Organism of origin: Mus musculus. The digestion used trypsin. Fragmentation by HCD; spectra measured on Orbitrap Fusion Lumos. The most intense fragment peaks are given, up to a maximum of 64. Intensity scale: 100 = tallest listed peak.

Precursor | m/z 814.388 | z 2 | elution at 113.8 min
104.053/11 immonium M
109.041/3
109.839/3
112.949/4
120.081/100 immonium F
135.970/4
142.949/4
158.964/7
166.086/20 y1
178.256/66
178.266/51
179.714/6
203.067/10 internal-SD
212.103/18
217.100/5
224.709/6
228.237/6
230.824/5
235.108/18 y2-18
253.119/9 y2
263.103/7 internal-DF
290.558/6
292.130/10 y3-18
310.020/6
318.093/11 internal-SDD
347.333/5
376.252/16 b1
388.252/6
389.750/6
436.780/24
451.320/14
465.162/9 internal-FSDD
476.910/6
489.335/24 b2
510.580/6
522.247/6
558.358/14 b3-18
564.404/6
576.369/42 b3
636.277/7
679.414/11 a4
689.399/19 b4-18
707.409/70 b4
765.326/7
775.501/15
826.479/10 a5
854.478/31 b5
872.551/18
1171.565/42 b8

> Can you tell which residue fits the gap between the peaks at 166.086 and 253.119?
Gap 87.033: serine (S), residue mass 87.032.

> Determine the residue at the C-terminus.
F = phenylalanine.

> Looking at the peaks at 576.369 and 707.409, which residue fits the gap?
The spacing of 131.040 matches methionine (M), whose residue mass is 131.040.

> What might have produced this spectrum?
[TMTpro]-ALSMFSDDFGSF - almost certain, 99%

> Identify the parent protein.
Heat shock protein beta-7 (Hspb7, P35385), residues 43 to 54.

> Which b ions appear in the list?
b1, b2, b3, b4, b5 and b8.